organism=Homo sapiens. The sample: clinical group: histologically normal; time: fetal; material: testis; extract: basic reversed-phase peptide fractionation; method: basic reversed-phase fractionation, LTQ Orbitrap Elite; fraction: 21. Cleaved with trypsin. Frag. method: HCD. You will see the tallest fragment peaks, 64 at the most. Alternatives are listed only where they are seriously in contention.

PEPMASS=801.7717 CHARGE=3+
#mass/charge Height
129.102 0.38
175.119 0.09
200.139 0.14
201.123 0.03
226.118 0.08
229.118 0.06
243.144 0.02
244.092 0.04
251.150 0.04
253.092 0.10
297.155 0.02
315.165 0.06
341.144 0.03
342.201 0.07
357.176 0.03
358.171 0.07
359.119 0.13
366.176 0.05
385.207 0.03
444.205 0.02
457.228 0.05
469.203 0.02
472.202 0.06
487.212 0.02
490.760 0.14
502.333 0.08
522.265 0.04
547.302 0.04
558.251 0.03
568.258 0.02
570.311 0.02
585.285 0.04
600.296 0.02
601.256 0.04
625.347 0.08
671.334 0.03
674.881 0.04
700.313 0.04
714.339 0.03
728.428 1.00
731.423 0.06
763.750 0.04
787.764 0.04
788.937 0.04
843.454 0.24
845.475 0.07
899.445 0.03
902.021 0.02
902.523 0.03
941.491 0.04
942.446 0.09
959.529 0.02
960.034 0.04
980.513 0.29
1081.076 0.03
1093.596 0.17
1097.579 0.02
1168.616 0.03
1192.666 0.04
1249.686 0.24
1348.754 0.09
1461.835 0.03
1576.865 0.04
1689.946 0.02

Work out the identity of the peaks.
175.119 -> y1 +R | 502.333 -> y4 +TLL | 728.428 -> y6 +PE | 843.454 -> y7 +D | 980.513 -> y8 +H | 490.760 -> y8(2+) | 1093.596 -> y9 +L | 547.302 -> y9(2+) | 1192.666 -> y10 +V | 1249.686 -> y11 +G | 625.347 -> y11(2+) | 1348.754 -> y12 +V | 674.881 -> y12(2+) | 1461.835 -> y13 +L | 731.423 -> y13(2+) | 1576.865 -> y14 +D | 788.937 -> y14(2+) | 1689.946 -> y15 +L | 845.475 -> y15(2+) | 902.021 -> y16(2+) +I | 959.529 -> y17(2+) +D | 1081.076 -> y19(2+) +DQ | 763.750 -> y20(3+) +K | 243.144 -> b2 +(carb)-AK | 358.171 -> b3 +D | 601.256 -> b5 +QD | 714.339 -> b6 +I | 942.446 -> b8 +LD | 226.118 -> b2-17 | 341.144 -> b3-17 | 469.203 -> b4-17 | 201.123 -> DI-28 internal | 229.118 -> DI internal | 244.092 -> DQ internal | 251.150 -> LH internal | 253.092 -> HD internal | 342.201 -> DIL internal | 357.176 -> QDI internal | 359.119 -> DQD internal | 366.176 -> LHD internal | 385.207 -> DLVG internal | 457.228 -> DILD internal | 472.202 -> DQDI internal | 487.212 -> KDQD internal | 902.523 -> y16(2+) M+1 | 960.034 -> y17(2+) M+1

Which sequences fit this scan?
(carb)-AKDQDILDLVGVLHDPETLLR, probability 0.99